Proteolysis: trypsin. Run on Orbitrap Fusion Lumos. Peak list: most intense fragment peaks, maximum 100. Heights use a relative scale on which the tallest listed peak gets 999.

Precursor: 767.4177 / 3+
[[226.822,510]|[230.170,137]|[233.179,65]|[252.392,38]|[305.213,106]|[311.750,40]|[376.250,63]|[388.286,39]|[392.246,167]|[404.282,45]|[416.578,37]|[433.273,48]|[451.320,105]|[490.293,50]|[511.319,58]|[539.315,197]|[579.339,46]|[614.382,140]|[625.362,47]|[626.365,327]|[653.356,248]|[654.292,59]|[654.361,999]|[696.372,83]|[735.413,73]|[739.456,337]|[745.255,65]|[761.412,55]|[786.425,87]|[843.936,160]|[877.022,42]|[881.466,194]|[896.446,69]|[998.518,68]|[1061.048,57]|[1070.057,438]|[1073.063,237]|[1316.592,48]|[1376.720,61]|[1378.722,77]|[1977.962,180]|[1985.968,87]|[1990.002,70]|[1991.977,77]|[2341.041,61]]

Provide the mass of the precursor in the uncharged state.
It comes to 2299.231 Da, via (m/z − 1.00728) × 3.

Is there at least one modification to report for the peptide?
Yes. On the peptide: a TMTpro tag on the N-terminus, a TMTpro tag on K8 and a TMTpro tag on K12.

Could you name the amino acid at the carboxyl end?
K, lysine.

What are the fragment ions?
305.213 is cleaved tag, 392.246 is b1, 451.320 is y1, 511.319 is a2, 539.315 is b2, 614.382 is y2, 761.412 is precursor-H2O 3+, 786.425 is y4, 843.936 is b10 2+, 881.466 is y10 2+, 896.446 is b5

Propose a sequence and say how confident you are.
(+304.21)-SFPMEGEK(+304.21)GDYK(+304.21)
Confidence in the match: 0.99

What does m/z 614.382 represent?
mz=614.382; ion=y2; description=the last 2 residues (YK), charge 1+

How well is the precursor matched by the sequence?
The theoretical m/z is 767.4186, which gives an error of -1.2 ppm.

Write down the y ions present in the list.
y1, y2, y4 and y10.

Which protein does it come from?
Peptidase C1A papain C-terminal domain-containing protein (Bd0084, Q6MRJ5), residues 250 to 261.